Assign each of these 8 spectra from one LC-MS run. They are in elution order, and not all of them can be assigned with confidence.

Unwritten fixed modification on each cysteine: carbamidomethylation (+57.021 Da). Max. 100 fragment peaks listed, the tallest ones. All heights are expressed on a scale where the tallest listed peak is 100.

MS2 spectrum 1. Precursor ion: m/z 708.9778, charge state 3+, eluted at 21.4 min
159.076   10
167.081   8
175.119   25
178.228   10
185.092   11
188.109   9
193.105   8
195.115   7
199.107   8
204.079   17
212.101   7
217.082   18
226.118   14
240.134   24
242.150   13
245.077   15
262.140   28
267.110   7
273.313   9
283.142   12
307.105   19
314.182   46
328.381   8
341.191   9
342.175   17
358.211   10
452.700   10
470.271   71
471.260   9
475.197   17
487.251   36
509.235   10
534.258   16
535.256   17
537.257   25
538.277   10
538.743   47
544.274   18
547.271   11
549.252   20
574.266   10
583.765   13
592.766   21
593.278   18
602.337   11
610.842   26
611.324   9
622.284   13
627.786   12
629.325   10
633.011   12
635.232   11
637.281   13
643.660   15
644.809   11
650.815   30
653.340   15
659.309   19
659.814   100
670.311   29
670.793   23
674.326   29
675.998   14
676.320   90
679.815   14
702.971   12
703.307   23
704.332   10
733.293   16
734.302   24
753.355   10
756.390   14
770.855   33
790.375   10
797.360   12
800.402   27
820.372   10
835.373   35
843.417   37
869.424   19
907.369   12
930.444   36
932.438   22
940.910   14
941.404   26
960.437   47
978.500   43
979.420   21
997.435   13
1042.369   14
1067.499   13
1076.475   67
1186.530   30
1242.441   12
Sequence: SPRPQSFCHSSSIS[+79.9663]PQDK
Estimated probability: 65%
Next best: SPRPQSFCHSSS[+79.9663]ISPQDK (confidence 30%)
Precursor neutral mass: 2123.912 Da
Interpreted peaks under the best match: b2-H2O (167.081), b2 (185.092), y2 (262.140), b3 (341.191), y4 (487.251), y10-H3PO4^2 (534.258), b9^2 (549.252), b10-H2O^2 (583.765), b10^2 (592.766), b6 (653.340), b12-H2O^2 (670.793), p-H3PO4^3 (676.320), p-H2O^3 (702.971), p-NH3^3 (703.307), y7-H3PO4 (756.390), b14-H3PO4^2 (770.855), b7 (800.402), y8-H3PO4 (843.417), y9-H3PO4 (930.444), a8 (932.438), y8 (941.404), b8 (960.437)

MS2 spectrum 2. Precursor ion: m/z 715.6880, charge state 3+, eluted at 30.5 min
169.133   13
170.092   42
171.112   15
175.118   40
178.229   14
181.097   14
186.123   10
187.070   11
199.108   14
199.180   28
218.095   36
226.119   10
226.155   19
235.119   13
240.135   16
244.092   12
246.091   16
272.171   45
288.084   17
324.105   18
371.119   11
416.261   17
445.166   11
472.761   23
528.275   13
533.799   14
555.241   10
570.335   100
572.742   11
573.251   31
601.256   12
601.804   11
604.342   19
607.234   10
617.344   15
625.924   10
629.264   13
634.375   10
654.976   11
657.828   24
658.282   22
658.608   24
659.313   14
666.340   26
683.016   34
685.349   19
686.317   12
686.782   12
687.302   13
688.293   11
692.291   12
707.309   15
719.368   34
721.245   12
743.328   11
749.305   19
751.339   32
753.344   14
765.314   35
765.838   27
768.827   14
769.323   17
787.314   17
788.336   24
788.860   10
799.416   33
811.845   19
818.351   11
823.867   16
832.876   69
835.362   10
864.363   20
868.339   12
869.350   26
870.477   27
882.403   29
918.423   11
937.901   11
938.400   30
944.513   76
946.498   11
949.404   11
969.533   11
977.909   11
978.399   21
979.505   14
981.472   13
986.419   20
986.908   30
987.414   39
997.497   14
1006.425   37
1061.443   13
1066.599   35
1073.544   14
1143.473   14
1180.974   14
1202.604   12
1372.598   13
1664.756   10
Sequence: RS[+79.9663]PTENVNTPVGKDPGLAGR
Estimated probability: 90%
Next best: RSPT[+79.9663]ENVNTPVGKDPGLAGR (confidence 10%)
PTMs: phosphorylation on S2
Formula: C86H146N29O33P
Mass error: +2.2 ppm
Precursor neutral mass: 2144.042 Da
Interpreted peaks under the best match: y1 (175.118), b2 (324.105), y4 (416.261), y11^2 (533.799), y6 (570.335), b12-NH3^2 (658.282), p-H3PO4^3 (683.016), y7 (685.349), b7 (864.363), y9 (870.477), y10 (969.533), b8 (978.399), b9-H3PO4 (981.472), b9-H2O (1061.443), y11 (1066.599)

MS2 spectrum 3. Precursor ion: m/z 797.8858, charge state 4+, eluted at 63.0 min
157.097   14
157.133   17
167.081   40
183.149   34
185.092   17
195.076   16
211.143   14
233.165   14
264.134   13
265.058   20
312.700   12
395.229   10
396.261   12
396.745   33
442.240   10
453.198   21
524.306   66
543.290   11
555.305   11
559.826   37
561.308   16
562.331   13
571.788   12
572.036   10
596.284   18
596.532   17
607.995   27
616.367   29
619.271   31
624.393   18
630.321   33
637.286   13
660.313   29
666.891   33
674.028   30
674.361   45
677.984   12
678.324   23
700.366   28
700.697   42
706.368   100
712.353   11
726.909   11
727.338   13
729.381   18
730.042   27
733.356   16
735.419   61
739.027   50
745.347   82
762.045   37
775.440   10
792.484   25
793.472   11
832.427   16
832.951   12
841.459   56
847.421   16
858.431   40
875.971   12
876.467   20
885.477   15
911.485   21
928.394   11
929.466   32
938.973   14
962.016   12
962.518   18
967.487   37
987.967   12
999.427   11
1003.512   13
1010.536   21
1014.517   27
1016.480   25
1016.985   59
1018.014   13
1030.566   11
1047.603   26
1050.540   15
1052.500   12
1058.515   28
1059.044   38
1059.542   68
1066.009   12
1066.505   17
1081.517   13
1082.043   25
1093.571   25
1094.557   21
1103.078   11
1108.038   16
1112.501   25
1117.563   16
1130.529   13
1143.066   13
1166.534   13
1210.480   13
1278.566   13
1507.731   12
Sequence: FLVHRYS[+79.9663]VLQQHAEADGVEALDSTSHAK
Estimated probability: 85%
PTMs: phosphorylation on S7
Formula: C136H211N40O47P
Mass error: +1.7 ppm
Precursor neutral mass: 3187.514 Da
Interpreted peaks: a2 (233.165), y4 (442.240), y5 (543.290), y6 (630.321), b17^3 (677.984), b17^3 isotope (678.324), y7-H2O (727.338), y7 (745.347), y8 (858.431), b7-H3PO4 (885.477), y9 (929.466), b16-H3PO4^2 (938.973), b17-H3PO4^2 (967.487), b16^2 (987.967), b17^2 (1016.480), b17^2 isotope (1016.985), y10 (1058.515), b18^2 (1066.009), b18^2 isotope (1066.505), b19^2 (1130.529)

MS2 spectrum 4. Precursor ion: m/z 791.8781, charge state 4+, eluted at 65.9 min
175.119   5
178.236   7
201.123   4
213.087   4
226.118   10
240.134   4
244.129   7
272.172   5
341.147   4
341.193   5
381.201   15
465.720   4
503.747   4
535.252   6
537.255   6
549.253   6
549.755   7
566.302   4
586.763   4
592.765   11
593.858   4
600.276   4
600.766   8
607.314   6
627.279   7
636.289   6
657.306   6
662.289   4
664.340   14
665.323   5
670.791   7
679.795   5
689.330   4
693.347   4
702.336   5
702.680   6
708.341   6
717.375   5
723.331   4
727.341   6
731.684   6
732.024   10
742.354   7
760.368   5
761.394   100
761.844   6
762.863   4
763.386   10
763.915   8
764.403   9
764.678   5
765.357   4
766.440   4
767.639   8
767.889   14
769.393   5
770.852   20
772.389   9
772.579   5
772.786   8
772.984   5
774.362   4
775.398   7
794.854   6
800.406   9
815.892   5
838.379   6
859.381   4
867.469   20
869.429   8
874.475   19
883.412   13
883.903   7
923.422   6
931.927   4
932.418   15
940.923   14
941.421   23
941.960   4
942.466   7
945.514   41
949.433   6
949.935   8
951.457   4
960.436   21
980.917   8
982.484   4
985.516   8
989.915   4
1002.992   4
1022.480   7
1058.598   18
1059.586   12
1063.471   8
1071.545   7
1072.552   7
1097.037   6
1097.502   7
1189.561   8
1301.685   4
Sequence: SPRPQSFCHSS[+79.9663]SISPQDKLALPGFSTPR
Estimated probability: 40%
Next best: SPRPQSFCHSSSIS[+79.9663]PQDKLALPGFSTPR (confidence 30%); SPRPQSFCHSSS[+79.9663]ISPQDKLALPGFSTPR (confidence 20%); SPRPQSFCHS[+79.9663]SSISPQDKLALPGFSTPR (confidence 5%)
Precursor neutral mass: 3163.483 Da
Interpreted peaks under the best match: y1 (175.119), int(SI) (201.123), int(PQ) (226.118), int(DK) (244.129), y2 (272.172), int(PQD) (341.147), b3 (341.193), y7^2 (381.201), b9^2 (549.253), b9^2 isotope (549.755), b5 (566.302), b10^2 (592.765), y11^2 (593.858), y5 (607.314), b11-H3PO4^2 (627.279), y6 (664.340), b12-H3PO4^2 (670.791), b13-H3PO4^2 (727.341), y7 (761.394), y14^2 (763.915), b14-H3PO4^2 (770.852), b7 (800.406), y8 (874.475), b16-H3PO4^2 (883.412), b17-H3PO4^2 (940.923), b17-H3PO4^2 isotope (941.421), y9 (945.514), b8 (960.436), b17-H2O^2 (980.917), y18-NH3^2 (982.484), y19-H3PO4^2 (985.516), b17^2 (989.915), y10 (1058.598), b20-H3PO4^2 (1097.037), b9 (1097.502)

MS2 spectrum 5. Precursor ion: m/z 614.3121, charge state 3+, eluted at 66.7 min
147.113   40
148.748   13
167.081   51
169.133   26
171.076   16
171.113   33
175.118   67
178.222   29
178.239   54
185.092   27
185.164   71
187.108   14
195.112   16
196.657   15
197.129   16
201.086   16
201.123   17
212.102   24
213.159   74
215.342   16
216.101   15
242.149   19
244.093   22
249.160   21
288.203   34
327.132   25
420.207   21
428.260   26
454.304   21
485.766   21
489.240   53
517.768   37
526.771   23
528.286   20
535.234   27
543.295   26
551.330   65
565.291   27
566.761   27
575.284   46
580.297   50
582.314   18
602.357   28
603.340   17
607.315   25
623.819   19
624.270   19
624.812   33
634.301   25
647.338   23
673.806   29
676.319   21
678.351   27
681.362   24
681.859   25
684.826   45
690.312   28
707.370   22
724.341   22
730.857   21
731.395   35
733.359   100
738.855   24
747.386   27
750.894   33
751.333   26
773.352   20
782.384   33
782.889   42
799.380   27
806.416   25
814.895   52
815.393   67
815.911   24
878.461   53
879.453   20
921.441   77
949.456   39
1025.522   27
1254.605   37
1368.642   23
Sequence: VLYPNDNFFEGKELR
Estimated probability: 99%
PTMs: none
Formula: C85H125N21O25
Mass error: -0.6 ppm
Precursor neutral mass: 1839.914 Da
Interpreted peaks: y1 (175.118), a2 (185.164), b2 (213.159), y2 (288.203), y12^3 (489.240), y5 (602.357), y11-NH3^2 (676.319), y11^2 (684.826), y12-H2O^2 (724.341), y6 (731.395), y12^2 (733.359), y13^2 (814.895), y13^2 isotope (815.393), y7 (878.461), y8 (1025.522), y10 (1254.605), y11 (1368.642)

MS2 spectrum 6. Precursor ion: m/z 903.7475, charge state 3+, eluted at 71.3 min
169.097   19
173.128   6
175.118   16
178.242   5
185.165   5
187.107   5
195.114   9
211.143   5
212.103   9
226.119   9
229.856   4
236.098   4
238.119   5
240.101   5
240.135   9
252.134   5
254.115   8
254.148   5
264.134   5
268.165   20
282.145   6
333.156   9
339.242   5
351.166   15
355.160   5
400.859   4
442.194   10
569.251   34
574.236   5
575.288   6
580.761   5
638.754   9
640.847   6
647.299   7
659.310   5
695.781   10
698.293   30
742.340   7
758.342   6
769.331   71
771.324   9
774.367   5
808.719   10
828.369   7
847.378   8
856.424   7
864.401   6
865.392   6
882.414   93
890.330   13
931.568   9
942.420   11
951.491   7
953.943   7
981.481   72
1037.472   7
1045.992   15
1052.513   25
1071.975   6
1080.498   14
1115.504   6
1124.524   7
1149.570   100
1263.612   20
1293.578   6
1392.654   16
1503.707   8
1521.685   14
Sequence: LGPPSS[+79.9663]PSAADKEENPAVLAESCFR
Estimated probability: 95%
PTMs: phosphorylation on S6
Formula: C112H178N31O43PS
Mass error: +2.0 ppm
Precursor neutral mass: 2708.221 Da
Interpreted peaks: int(PA) (169.097), y1 (175.118), int(PP) (195.114), int(NP) (212.103), int(GPP) (252.134), int(PPS-H2O) (264.134), b3 (268.165), int(PPS) (282.145), int(PSAAD) (442.194), y4 (569.251), y10^2 (575.288), y5 (698.293), y6 (769.331), y7-H2O (864.401), y7-NH3 (865.392), y7 (882.414), y17^2 (953.943), y8 (981.481), y19-NH3^2 (1037.472), y19^2 (1045.992), y9 (1052.513), y20-H3PO4^2 (1080.498), y10 (1149.570), y11 (1263.612), y12 (1392.654), y13 (1521.685)

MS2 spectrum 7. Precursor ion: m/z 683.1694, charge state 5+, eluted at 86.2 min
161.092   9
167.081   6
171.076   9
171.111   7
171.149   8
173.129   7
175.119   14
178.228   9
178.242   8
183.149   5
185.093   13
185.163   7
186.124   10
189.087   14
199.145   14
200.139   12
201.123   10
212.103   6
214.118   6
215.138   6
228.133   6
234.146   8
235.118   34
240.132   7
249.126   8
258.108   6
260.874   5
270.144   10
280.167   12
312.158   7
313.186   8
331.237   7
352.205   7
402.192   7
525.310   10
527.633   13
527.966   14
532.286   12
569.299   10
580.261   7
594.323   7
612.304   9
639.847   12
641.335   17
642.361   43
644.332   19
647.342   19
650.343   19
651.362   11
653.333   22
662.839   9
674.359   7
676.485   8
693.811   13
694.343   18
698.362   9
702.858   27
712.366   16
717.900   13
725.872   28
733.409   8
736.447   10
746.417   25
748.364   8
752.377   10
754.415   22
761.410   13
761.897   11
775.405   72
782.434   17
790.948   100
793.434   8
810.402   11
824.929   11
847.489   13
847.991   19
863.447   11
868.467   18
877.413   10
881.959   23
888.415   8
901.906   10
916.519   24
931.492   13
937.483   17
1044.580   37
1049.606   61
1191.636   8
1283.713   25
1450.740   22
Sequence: NIRQEINS[+79.9663]PTSTVVVIPSIPHPSLNHGLLAK
Estimated probability: 80%
Next best: NIRQEINSPTS[+79.9663]TVVVIPSIPHPSLNHGLLAK (confidence 5%)
Precursor neutral mass: 3410.811 Da
Interpreted peaks under the best match: a2 (200.139), y2-NH3 (201.123), b2 (228.133), y3 (331.237), y10^2 (525.310), y15^3 (527.633), y15^3 isotope (527.966), int(PSIPH) (532.286), b5 (641.335), y12^2 (642.361), y14-H2O^2 (733.409), b6 (754.415), b14-H3PO4^2 (761.410), y15-NH3^2 (782.434), y15^2 (790.948), b14^2 (810.402), y16^2 (847.489), y16^2 isotope (847.991), b7 (868.467), b8-H3PO4 (937.483), y10 (1049.606), y12 (1283.713), y27^2 (1450.740)

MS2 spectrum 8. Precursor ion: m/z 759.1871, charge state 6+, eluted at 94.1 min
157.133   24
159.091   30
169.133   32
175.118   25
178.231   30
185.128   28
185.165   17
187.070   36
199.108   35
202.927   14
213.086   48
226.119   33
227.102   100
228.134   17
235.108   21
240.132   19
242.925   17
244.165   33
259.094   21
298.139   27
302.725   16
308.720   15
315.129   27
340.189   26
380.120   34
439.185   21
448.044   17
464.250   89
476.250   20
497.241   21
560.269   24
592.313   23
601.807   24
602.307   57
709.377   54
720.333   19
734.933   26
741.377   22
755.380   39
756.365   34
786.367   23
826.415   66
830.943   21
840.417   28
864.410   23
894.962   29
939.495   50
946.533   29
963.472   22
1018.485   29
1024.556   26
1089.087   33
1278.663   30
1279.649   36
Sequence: IADFGMCKENIWDGVTTKTFCGT[+79.9663]PDYIAPEIIAYQPYGK
Estimated probability: 25%
Next best: IADFGMCKENIWDGVTTKTFCGTPDY[+79.9663]IAPEIIAYQPYGK (confidence 15%); IADFGMCKENIWDGVT[+79.9663]TKTFCGTPDYIAPEIIAYQPYGK (confidence 5%); IADFGMCKENIWDGVTTKT[+79.9663]FCGTPDYIAPEIIAYQPYGK (confidence 5%)
Precursor neutral mass: 4549.079 Da
Interpreted peaks under the best match: a2 (157.133), immonium W (159.091), b2 (185.128), int(APE) (298.139), int(PEI) (340.189), y4 (464.250), int(IAYQ) (476.250), int(PDYIA) (560.269), y5 (592.313), y6 (755.380), y7 (826.415), y8 (939.495), y11 (1278.663)

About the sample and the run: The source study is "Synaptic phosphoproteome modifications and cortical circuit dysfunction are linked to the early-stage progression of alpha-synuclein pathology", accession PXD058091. The sample comes from Mus musculus. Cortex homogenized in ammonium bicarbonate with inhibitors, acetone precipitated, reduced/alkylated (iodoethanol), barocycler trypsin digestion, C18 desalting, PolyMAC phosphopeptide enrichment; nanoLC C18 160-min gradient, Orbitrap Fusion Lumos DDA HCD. Conditions of this sample: strain: C57; material: sensorimotor cortex homogenate; treatment: alpha-synuclein preformed fibrils; time: 3 months post-injection; extract: phosphopeptide enrichment (PolyMAC). Digest: trypsin. MS instrument: Orbitrap Fusion Lumos | fragmentation: HCD.